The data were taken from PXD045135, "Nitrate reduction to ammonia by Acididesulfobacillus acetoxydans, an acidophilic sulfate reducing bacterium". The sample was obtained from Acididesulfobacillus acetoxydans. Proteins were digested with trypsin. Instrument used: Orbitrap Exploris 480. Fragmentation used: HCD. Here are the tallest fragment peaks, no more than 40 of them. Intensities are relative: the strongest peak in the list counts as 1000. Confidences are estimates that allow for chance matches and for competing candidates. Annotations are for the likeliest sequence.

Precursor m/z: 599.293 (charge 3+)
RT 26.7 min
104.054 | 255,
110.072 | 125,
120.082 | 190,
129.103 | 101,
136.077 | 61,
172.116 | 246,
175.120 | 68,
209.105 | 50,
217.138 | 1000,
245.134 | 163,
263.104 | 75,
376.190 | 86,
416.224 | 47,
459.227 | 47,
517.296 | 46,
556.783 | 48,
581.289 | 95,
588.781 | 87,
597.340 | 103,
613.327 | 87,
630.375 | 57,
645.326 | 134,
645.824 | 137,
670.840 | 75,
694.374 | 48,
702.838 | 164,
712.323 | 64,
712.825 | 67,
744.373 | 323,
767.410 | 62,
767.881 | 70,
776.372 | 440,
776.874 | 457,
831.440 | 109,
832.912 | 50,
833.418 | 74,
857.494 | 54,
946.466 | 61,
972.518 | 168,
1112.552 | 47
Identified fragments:
- 104.054: imm(M)
- 110.072: imm(H)
- 120.082: imm(F)
- 129.103: y1-H2O
- 217.138: a2
- 245.134: b2
- 263.104: internal-FD
- 376.190: internal-IFD
- 416.224: y6(2+)
- 517.296: y4-CH4SO
- 556.783: y9-CH4SO(2+)
- 581.289: y4
- 588.781: y9(2+)
- 613.327: y10-CH4SO(2+)
- 630.375: y5-CH4SO
- 645.326: y10(2+)
- 645.824: y10(2+) isotope
- 670.840: y11-CH4SO(2+)
- 694.374: y5
- 702.838: y11(2+)
- 744.373: y12-CH4SO(2+)
- 776.372: y12(2+)
- 776.874: y12(2+) isotope
- 831.440: y6
- 832.912: y13(2+)
- 833.418: y13(2+) isotope
- 946.466: y7
- 1112.552: y9-CH4SO
Proposed peptide: MIFDLTEDHIMM(ox)RK
Chance of being right: 55%
Other contenders: MIFDLTEDHIM(ox)MRK (40%)
Protein: Acyl-CoA dehydrogenase (DEACI_1119, A0A8S0XAY4) | Protein positions: 1-14 | Species: Acididesulfobacillus acetoxydans | Observed mass: 1794.857 Da